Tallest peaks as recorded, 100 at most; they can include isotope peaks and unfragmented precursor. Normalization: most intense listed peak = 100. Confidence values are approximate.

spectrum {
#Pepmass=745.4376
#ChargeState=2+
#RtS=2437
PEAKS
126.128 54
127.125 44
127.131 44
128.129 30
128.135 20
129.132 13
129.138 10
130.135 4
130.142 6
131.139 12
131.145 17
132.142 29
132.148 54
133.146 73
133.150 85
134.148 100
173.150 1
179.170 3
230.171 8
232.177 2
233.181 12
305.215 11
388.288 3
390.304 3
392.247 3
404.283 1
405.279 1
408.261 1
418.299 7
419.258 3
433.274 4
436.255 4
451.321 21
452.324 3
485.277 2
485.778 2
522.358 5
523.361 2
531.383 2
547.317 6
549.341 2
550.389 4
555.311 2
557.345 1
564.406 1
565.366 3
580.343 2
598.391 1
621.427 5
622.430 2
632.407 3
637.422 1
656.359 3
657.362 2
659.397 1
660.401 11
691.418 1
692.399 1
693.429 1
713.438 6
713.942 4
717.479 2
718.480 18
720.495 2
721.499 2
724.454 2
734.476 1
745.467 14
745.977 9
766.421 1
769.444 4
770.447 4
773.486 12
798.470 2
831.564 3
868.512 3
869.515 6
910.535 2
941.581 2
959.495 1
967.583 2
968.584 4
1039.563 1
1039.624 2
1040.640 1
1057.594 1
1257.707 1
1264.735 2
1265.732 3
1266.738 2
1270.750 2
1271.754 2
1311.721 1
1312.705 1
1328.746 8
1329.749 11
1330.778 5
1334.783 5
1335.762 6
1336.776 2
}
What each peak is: 451.321 y1+ +K(tmtpro) | 550.389 y2+ +V | 637.422 y3+ +S | 724.454 y4+ +S | 910.535 y5+ +W | 1057.594 y6+ +F | 433.274 b1+ +(tmtpro)-Q | 580.343 b2+ +F | 766.421 b3+ +W | 1039.563 b6+ +SSV | 405.279 a1+ | 305.215 cleaved tag | 126.128 tag reporter | 127.125 tag reporter | 127.131 tag reporter | 128.129 tag reporter | 128.135 tag reporter | 129.132 tag reporter | 129.138 tag reporter | 130.135 tag reporter | 130.142 tag reporter | 131.139 tag reporter | 131.145 tag reporter | 132.142 tag reporter | 132.148 tag reporter | 133.146 tag reporter | 133.150 tag reporter | 134.148 tag reporter | 452.324 y1+ 13C
Hits:
1. (tmtpro)-QFWSSVK(tmtpro) (90%)
PTMs: a TMTpro tag on the N-terminus and a TMTpro tag on K7
Calculated mass: 1488.8586 Da
Cleavages seen: 6 of 6
Source protein: PAX3- and PAX7-binding protein 1 (PAXBP1, Q9Y5B6)
Position in protein: 772-778
Observed mass: 1488.861 Da
Stretches of unproven order: none
Probable co-eluting peptide: (tmtpro)-SYTLVVAK(tmtpro)/2 at m/z 744.97, with 522.358 y2+ | 555.311 b2+ | 621.427 y3+ | 656.359 b3+ | 720.495 y4+ | 769.444 b4+ | 868.512 b5+ | 967.583 b6+

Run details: Organism(s): Homo sapiens. The sample: material: cells; health: childhood B cell precursor acute lymphoblastic leukemia; extract: soluble protein after heat treatment; fraction: 56. Peptides were generated by digestion with trypsin. MS2 spectra: HCD, acquired on Q Exactive HF.